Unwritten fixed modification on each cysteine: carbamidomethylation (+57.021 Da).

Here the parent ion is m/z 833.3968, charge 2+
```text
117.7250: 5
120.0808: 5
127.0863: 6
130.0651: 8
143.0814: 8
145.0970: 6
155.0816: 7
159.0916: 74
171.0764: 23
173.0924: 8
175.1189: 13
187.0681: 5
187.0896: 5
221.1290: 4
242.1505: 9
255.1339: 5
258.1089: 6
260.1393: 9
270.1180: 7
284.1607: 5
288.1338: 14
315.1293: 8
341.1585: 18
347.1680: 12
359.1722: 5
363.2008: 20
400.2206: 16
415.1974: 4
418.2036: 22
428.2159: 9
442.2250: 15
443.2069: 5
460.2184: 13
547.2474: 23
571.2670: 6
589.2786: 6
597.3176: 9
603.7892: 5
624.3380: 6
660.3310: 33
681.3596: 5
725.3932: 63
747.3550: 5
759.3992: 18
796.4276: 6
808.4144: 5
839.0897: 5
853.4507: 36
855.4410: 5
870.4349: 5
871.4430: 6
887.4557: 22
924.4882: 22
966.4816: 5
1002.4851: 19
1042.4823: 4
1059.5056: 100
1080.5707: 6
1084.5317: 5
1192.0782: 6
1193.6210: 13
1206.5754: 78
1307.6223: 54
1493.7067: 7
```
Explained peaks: [(120.0808, "imm. F"), (145.0970, "a2"), (155.0816, "b2-H2O"), (159.0916, "imm. W"), (173.0924, "b2"), (175.1189, "y1"), (258.1089, "internal-EAG"), (260.1393, "internal-TW-CO"), (288.1338, "internal-TW"), (341.1585, "b3-H2O"), (347.1680, "y3"), (359.1722, "b3"), (418.2036, "y4"), (460.2184, "b4"), (547.2474, "y5"), (589.2786, "b5-H2O"), (603.7892, "y11^2"), (660.3310, "y6"), (747.3550, "y13^2"), (759.3992, "y7"), (870.4349, "y8-NH3"), (887.4557, "y8"), (1002.4851, "y9"), (1042.4823, "y10-NH3"), (1059.5056, "y10"), (1206.5754, "y11"), (1307.6223, "y12"), (1493.7067, "y13")]
Candidate sequences:
#1 ATWTFGDQVLEAGDR	very high
Modified residues: none
Calculated monoisotopic mass: 1664.7794 Da
Intensity explained: 61%
Cleavages seen: 12 of 14
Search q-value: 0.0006

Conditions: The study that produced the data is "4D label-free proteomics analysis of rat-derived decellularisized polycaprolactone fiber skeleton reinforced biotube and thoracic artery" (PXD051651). Species sampled: Rattus norvegicus. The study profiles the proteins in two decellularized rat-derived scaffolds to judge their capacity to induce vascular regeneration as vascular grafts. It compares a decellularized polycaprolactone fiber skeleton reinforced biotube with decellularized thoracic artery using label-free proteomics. Sample conditions: material: decellularized polycaprolactone fiber reinforced biotube. Cleavage enzyme: trypsin. Instrument used: Orbitrap Fusion. Fragmentation used: HCD.